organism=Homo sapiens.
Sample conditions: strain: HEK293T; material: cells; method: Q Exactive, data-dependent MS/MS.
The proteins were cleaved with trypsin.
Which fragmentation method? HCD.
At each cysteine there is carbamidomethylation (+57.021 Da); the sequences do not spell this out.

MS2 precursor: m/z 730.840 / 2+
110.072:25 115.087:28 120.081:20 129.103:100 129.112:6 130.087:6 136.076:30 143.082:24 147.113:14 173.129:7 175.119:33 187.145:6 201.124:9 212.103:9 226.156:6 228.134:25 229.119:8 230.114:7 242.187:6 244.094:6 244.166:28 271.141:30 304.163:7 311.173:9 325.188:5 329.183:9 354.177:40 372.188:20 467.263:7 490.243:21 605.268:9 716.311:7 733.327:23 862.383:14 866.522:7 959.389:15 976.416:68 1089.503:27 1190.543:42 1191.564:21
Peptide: [+43.0058]-VQTLNEQDWER
How sure: almost certain, 99%
PTMs: carbamylation on the N-terminus | Formula: C61H93N19O23 | Calculated monoisotopic mass: 1459.6692 Da | Bonds covered: 10 of 10 | Species: Homo sapiens | Precursor neutral mass: 1459.665 Da
Assignments: 175.119 y1 | 304.163 y2 | 490.243 y3 | 605.268 y4 | 733.327 y5 | 862.383 y6 | 976.416 y7 | 1089.503 y8 | 1190.543 y9 | 143.082 b1 | 271.141 b2 | 372.188 b3 | 716.311 y5-NH3 | 959.389 y7-NH3 | 354.177 b3-H2O | 467.263 b4-H2O | 115.087 a1 | 212.103 internal QT-H2O | 228.134 internal LN | 230.114 internal QT | 244.094 internal NE | 311.173 internal TLN-H2O | 329.183 internal TLN